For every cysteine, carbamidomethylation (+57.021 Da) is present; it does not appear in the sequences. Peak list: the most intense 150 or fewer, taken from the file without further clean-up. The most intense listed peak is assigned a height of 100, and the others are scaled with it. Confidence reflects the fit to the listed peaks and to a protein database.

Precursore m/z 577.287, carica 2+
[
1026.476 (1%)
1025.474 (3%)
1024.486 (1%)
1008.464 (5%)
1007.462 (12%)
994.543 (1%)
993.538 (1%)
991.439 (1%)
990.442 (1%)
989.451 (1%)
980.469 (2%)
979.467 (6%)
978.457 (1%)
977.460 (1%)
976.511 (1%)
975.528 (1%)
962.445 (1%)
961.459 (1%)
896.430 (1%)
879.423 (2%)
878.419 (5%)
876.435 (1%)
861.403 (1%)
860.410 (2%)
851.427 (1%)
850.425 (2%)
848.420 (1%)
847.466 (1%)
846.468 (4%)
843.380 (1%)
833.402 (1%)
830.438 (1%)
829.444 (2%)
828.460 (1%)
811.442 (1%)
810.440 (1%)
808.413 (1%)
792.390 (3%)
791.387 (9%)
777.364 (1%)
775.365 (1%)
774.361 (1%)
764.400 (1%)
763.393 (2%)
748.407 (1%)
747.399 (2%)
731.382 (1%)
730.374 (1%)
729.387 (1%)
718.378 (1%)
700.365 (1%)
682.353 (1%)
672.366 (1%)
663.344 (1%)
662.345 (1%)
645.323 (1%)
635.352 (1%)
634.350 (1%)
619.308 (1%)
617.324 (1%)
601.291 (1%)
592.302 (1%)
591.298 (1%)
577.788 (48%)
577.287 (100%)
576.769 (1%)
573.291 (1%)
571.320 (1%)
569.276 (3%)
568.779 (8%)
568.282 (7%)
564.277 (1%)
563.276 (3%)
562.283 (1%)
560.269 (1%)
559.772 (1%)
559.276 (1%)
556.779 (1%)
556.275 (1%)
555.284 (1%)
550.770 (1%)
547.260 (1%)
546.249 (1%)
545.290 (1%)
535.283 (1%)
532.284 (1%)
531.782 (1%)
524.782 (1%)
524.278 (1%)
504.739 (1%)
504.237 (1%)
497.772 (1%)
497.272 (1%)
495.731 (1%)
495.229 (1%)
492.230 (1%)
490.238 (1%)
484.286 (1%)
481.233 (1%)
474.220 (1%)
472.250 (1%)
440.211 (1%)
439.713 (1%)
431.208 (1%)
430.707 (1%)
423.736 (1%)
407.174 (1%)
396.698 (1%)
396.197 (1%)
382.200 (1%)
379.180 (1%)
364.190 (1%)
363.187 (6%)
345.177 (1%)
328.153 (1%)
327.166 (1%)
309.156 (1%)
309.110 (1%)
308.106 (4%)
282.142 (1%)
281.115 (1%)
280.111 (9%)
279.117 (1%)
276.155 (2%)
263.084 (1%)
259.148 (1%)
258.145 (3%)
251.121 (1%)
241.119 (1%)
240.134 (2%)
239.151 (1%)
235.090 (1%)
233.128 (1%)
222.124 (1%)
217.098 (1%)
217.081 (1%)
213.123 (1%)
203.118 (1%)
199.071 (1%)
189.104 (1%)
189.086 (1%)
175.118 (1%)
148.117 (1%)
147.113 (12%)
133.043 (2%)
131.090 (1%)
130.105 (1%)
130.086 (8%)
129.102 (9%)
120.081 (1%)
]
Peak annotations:
147.113: y1
276.155: y2
363.187: y3
492.230: y4
591.298: y5
747.399: y6
846.468: y7
423.736: y7^2+
993.538: y8
497.272: y8^2+
308.106: b2
407.174: b3
563.276: b4
282.142: b4^2+
662.345: b5
791.387: b6
396.197: b6^2+
878.419: b7
439.713: b7^2+
1007.462: b8
504.237: b8^2+
129.102: y1-H2O
130.086: y1-NH3
258.145: y2-H2O
345.177: y3-H2O
474.220: y4-H2O
573.291: y5-H2O
729.387: y6-H2O
730.374: y6-NH3
828.460: y7-H2O
829.444: y7-NH3
975.528: y8-H2O
976.511: y8-NH3
546.249: b4-NH3
645.323: b5-NH3
774.361: b6-NH3
860.410: b7-H2O
430.707: b7-H2O^2+
989.451: b8-H2O
990.442: b8-NH3
495.229: b8-H2O^2+
133.043: a1
280.111: a2
379.180: a3
535.283: a4
634.350: a5
763.393: a6
850.425: a7
979.467: a8
568.282: p-H2O^2+
568.779: p-NH3^2+
577.287: p^2+
189.086: int ES-CO
199.071: int ES-H2O
217.081: int ES
472.250: int RVES
484.286: int VRVE
120.081: Imm-F
130.105: y1-H2O 13C
131.090: y1-NH3 13C
148.117: y1 13C
259.148: y2-H2O 13C
281.115: a2 13C
309.110: b2 13C
364.190: y3 13C
396.698: b6^2+ 13C
431.208: b7-H2O^2+ 13C
440.211: b7^2+ 13C
495.731: b8-H2O^2+ 13C
497.772: y8^2+ 13C
504.739: b8^2+ 13C
564.277: b4 13C
569.276: p-NH3^2+ 13C
577.788: p^2+ 13C
592.302: y5 13C
635.352: a5 13C
663.344: b5 13C
731.382: y6-NH3 13C
748.407: y6 13C
764.400: a6 13C
775.365: b6-NH3 13C
792.390: b6 13C
847.466: y7 13C
851.427: a7 13C
879.423: b7 13C
980.469: a8 13C
991.439: b8-NH3 13C
994.543: y8 13C
1008.464: b8 13C
Assignment: CFVRVESEK (confidence 99%)
Elemental formula: C49H80N14O16S
Calculated mass: 1152.5597 Da
Neutral mass: 1152.559 Da
Order not shown by the fragments: none

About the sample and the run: Sample conditions: run type: standard. The data were collected using HCD fragmentation. Sample: chemically synthesised peptides.